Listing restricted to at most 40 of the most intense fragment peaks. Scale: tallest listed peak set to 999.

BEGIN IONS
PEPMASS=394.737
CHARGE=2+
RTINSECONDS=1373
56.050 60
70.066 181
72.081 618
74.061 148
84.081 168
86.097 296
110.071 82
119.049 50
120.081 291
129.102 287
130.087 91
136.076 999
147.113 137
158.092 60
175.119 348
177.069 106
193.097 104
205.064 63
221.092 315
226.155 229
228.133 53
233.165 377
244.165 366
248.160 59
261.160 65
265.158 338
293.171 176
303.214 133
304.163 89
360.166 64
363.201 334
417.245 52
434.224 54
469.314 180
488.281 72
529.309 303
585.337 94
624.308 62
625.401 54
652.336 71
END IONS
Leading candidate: YGVPKPK
How sure: very strong
Elemental formula: C38H61N9O9; Intensity explained: 49%; Protein's organism: Mus musculus; Order not shown by the fragments: P4-K5
Peak identities:
imm(P) 70.07
imm(V) 72.08
imm(K-NH3) 84.08
y1-H2O 129.10
y1-NH3 130.09
imm(Y) 136.08
y1 147.11
a2 193.10
b2 221.09
y2-H2O 226.16
y2 244.17
y4 469.31
y6 625.40

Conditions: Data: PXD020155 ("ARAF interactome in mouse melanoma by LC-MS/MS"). The specimen is from Mus musculus. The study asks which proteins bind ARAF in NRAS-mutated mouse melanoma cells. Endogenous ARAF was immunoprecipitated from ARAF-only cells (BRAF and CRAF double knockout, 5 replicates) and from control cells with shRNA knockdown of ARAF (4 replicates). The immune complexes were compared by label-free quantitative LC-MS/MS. The proteins underwent trypsin digestion. Run on Q Exactive HF-X, fragmented with HCD.